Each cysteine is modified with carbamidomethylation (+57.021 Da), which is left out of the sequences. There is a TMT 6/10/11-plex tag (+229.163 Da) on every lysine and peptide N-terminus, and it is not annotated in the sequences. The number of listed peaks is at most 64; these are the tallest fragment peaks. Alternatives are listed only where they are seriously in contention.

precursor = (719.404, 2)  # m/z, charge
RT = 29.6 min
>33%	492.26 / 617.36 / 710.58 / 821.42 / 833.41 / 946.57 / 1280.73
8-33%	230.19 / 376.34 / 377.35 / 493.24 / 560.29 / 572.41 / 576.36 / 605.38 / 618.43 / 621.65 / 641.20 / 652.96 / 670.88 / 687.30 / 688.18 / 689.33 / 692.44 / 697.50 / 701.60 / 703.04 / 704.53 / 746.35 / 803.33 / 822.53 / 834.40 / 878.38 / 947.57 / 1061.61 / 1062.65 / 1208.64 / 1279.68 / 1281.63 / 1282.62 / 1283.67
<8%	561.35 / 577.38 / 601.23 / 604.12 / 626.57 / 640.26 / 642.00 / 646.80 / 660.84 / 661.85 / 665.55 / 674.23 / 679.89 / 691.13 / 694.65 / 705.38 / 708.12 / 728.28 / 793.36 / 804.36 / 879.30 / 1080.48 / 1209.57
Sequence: FDLSEGPSK, secure
Molecular formula: C59[13C]8H106N12[15N]2O20
Monoisotopic mass: 1436.7917 Da
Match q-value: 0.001
From protein: F-BAR domain only protein 2 (FCHO2, Q0JRZ9)
Residues: 757-765
Taxon: Homo sapiens
Precursor neutral mass: 1436.793 Da
Residues the ladder does not order: P7-S8
Peak identities: 376.34 y1, 492.26 b2, 493.24 b2 iso1, 560.29 y3, 561.35 y3 iso1, 605.38 b3, 617.36 y4, 618.43 y4 iso1, 674.23 b4-18, 692.44 b4, 710.58 parent-18(2+), 728.28 y5-18, 746.35 y5, 793.36 a5, 803.33 b5-18, 821.42 b5, 822.53 b5 iso1, 833.41 y6, 834.40 y6 iso1, 878.38 b6, 879.30 b6 iso1, 946.57 y7, 947.57 y7 iso1, 1061.61 y8, 1062.65 y8 iso1

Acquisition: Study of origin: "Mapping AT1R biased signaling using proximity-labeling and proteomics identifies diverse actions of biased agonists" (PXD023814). Organism of origin: Homo sapiens. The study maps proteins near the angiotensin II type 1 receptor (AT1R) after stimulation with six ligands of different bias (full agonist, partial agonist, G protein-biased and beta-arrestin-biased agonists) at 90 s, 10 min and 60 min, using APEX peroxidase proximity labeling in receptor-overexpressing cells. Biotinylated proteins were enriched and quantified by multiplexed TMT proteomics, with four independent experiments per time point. The sample: material: cells (streptavidin-enriched proximity-labeled proteins); genotype: doxycycline-inducible AT1R-APEX overexpression; extract: biotin-streptavidin enrichment; method: TMT multiplexed labeling, Orbitrap. The sample was digested using trypsin. Fragmentation technique: CID. MS2 resolution: low (0.5 m/z tolerance).